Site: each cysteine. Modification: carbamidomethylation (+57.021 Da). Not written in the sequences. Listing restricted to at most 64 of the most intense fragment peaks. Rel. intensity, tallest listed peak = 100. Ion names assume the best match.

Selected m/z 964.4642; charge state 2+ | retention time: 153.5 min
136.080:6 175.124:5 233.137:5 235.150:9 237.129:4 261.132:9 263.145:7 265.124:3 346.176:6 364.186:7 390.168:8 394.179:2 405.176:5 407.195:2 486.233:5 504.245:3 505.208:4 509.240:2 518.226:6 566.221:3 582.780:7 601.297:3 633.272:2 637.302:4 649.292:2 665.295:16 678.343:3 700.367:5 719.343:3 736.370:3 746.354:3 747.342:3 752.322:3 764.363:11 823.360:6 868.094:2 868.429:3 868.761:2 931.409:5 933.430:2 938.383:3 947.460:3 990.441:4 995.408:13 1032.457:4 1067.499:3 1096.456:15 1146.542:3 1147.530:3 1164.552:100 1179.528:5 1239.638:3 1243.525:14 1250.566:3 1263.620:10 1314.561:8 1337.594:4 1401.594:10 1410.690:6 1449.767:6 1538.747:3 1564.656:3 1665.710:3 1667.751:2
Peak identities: 390.168 -> b3, 405.176 -> int EQF, 504.245 -> int EQFV, 518.226 -> b4, 582.780 -> y10 2+, 601.297 -> b5-CH4SO, 637.302 -> a5, 665.295 -> b5, 678.343 -> y6, 700.367 -> b6-CH4SO, 736.370 -> a6, 746.354 -> b6-H2O, 747.342 -> b6-NH3, 764.363 -> b6, 1067.499 -> y9, 1146.542 -> y10-H2O, 1147.530 -> y10-NH3, 1164.552 -> y10, 1250.566 -> b10, 1263.620 -> y11, 1410.690 -> y12, 1538.747 -> y13
Hits:
* M[Oxidation]LEQFVPPYESTVTDR (0.90)
Modifications: oxidation on M1
Elemental formula: C85H130N20O29S
Precursor error: +5.5 ppm
Stretches of unproven order: M1-E3, P8-E10, S11-R16
Probable second peptide in the scan: YVTYSAFTGDASVM[Oxidation]EDR, 2+, precursor 964.42. Ions: 364.186 -> b3, 566.221 -> y4, 752.322 -> y6, 823.360 -> y7, 933.430 -> b8, 938.383 -> y8, 995.408 -> y9, 1096.456 -> y10, 1243.525 -> y11, 1314.561 -> y12, 1401.594 -> y13, 1564.656 -> y14, 1665.710 -> y15

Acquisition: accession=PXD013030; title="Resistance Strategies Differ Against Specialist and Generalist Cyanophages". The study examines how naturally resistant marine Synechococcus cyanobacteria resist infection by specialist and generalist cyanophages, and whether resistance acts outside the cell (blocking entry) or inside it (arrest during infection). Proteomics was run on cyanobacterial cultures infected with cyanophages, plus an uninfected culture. Recorded for this sample: organism: Synechococcus; treatment: uninfected. Proteolysis: trypsin. The instrument was Q Exactive, and the fragmentation method was HCD.